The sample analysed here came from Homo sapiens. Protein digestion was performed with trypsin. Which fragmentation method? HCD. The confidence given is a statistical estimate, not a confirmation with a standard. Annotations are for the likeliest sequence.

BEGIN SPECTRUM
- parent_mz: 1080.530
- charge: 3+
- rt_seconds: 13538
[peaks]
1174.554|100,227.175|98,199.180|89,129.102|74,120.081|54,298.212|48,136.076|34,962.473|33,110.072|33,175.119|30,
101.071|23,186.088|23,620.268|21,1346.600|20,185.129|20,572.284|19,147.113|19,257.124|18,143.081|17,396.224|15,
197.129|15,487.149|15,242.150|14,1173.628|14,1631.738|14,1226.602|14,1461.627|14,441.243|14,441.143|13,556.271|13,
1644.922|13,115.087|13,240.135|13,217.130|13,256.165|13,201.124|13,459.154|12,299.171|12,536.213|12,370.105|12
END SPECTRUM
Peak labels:
175.119  y1 +R
572.284  y4 +AYY
962.473  y7 +NYI
1174.554  y9 +PD
1346.600  y11 +GD
1461.627  y12 +D
1631.738  y14 +AV
227.175  b2 +LL
298.212  b3 +A
199.180  a2
115.087  int AA-CO
143.081  int AA
185.129  int LA
186.088  int GQ
201.124  int LS
242.150  int QL
256.165  int LAA
257.124  int AGQ
299.171  int GQL
101.071  immonium Q
110.072  immonium H
120.081  immonium F
136.076  immonium Y
Putative peptide: LLAAGQLADALSQFHAAVDGDPDNYIAYYR at M+1 (likely, 70%); or LLAAGQ[Deamidated]LADALSQFHAAVDGDPDNYIAYYR (unlikely, 10%); or LLAAGQLADALSQ[Deamidated]FHAAVDGDPDNYIAYYR (unlikely, 10%)
Protein match: DnaJ homolog subfamily C member 3 (DNAJC3, Q13217)
Location: 47-76
Organism: Homo sapiens
Neutral mass: 3238.568 Da (M+1 peak)